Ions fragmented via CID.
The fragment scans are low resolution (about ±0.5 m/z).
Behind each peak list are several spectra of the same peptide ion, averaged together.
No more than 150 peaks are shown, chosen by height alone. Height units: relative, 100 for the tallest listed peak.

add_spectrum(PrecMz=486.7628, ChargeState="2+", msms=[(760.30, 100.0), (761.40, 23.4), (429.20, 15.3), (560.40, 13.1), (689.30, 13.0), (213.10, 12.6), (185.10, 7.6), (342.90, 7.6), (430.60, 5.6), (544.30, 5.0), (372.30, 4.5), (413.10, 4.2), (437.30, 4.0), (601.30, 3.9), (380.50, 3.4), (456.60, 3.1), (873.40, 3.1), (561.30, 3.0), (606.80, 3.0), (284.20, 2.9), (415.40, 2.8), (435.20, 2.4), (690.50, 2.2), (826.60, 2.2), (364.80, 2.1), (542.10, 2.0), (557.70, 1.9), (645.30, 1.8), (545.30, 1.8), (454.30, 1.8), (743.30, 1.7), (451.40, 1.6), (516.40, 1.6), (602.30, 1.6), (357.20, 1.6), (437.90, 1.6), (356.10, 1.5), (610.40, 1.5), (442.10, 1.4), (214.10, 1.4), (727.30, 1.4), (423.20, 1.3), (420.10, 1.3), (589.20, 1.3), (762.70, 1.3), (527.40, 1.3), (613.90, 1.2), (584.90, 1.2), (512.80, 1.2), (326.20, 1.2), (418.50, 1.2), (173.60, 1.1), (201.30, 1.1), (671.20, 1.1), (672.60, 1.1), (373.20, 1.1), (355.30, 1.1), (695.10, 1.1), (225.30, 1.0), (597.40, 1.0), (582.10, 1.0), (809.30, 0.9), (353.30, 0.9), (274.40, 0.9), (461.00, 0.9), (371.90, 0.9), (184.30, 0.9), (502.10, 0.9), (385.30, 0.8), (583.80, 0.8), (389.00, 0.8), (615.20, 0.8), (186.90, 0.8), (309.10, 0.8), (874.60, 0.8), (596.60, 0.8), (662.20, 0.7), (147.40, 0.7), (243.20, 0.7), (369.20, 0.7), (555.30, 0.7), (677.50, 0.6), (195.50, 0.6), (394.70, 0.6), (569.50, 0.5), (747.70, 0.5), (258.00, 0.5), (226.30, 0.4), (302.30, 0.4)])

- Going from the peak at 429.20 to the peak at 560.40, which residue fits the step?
  A gap of 131.20 fits methionine (M), residue mass 131.04.

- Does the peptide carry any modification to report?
  No reportable modification.

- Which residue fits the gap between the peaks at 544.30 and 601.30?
  For a gap of 57.00, the match is glycine (G), with residue mass 57.02.

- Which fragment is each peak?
  372.30 = y(3), 429.20 = y(4), 560.40 = y(5), 689.30 = y(6), 760.30 = y(7), 873.40 = y(8), 437.30 = y(8) 2+, 213.10 = b(2), 284.20 = b(3), 413.10 = b(4), 544.30 = b(5), 601.30 = b(6), 185.10 = a(2), 373.20 = y(3) isotope, 545.30 = b(5) isotope, 561.30 = y(5) isotope, 602.30 = b(6) isotope, 761.40 = y(7) isotope, 874.60 = y(8) isotope

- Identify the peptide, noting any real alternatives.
  VLAEMGPQK
Confidence in the match: 99%

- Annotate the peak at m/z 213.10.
  The peak at m/z 213.10 is the ion b(2), which here means the first 2 residues (VL), charge 1+.

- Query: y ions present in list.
  y3, y4, y5, y6, y7 and y8.